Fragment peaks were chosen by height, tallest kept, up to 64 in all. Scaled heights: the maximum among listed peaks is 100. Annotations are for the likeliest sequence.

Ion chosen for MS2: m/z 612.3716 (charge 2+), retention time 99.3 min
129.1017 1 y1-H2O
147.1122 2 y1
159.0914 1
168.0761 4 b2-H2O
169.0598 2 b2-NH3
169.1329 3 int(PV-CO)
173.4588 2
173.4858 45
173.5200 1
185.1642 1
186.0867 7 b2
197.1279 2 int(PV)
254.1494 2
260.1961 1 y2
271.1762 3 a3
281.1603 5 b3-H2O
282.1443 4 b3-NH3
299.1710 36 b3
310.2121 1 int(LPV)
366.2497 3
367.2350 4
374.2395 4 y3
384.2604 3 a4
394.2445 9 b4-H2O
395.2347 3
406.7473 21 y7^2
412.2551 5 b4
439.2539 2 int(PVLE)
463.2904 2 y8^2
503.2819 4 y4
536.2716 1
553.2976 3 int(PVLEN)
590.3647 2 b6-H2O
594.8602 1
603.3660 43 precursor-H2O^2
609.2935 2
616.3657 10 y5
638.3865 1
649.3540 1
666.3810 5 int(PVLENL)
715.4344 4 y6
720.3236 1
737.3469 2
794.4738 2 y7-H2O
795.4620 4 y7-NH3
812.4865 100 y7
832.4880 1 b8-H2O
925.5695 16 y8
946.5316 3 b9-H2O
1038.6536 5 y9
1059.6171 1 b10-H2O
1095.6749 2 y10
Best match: QGLLPVLENLK
Estimated confidence: 99%
Other contenders: nothing close
PTMs: none; Molecular formula: C56H98N14O16; Monoisotopic mass: 1222.7285 Da; Cleavages seen: 10 of 10; Neutral mass: 1222.729 Da; Order taken from the database: none

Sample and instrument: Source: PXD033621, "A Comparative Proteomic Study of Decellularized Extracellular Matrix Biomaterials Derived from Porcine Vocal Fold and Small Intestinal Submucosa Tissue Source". Species of origin: Sus scrofa. Protease used: trypsin. The mass spectrometer was Orbitrap Fusion.